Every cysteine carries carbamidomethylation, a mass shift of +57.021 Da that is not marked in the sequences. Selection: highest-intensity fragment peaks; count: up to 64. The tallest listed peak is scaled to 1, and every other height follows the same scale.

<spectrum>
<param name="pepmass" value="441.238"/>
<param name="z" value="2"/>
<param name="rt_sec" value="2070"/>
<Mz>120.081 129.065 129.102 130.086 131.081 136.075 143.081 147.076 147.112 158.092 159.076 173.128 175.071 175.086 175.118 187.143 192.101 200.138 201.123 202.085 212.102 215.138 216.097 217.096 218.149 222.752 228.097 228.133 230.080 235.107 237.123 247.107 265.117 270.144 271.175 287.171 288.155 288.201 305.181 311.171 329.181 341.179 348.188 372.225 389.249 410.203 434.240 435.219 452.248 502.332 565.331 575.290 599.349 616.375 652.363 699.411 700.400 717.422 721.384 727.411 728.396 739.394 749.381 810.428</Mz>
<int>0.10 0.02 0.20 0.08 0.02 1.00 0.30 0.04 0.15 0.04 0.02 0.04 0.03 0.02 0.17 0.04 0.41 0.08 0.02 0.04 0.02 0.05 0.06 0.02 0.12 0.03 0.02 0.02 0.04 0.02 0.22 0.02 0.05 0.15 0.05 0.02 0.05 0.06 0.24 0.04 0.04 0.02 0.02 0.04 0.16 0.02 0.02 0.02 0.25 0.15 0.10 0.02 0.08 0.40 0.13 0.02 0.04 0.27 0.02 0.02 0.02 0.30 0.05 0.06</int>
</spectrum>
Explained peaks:
* 147.112 = y1
* 218.149 = y2
* 305.181 = y3
* 452.248 = y4
* 565.331 = y5
* 652.363 = y6
* 739.394 = y7
* 810.428 = y8
* 143.081 = b2
* 129.102 = y1-H2O
* 130.086 = y1-NH3
* 200.138 = y2-H2O
* 201.123 = y2-NH3
* 287.171 = y3-H2O
* 288.155 = y3-NH3
* 434.240 = y4-H2O
* 435.219 = y4-NH3
* 721.384 = y7-H2O
* 212.102 = b3-H2O
* 348.188 = internal SLF
* 120.081 = imm. F
Peptide call: AASSLFSAK - 99%
Modified residues: none; Molecular formula: C39H64N10O13; Calculated mass: 880.4654 Da; Share of listed intensity explained: 36%; Backbone bonds with an ion: 8 of 8; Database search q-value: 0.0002; From protein: Nuclear pore complex protein Nup50 (Nup50, Q9JIH2); Location: 310-318; Protein's organism: Mus musculus; Neutral mass: 880.461 Da; Order not shown by the fragments: none
Further peaks fit a co-eluting peptide: YTNLTLR (2+), giving y1 175.118, b2 265.117, y2 288.201, y3 389.249, y4 502.332, y5 616.375, y6 717.422

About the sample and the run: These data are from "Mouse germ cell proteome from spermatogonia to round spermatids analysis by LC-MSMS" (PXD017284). The sample is from Mus musculus. Sample details: material: male germ cells; fraction: fraction 4. Proteolysis: trypsin. These are HCD spectra acquired on Q Exactive HF.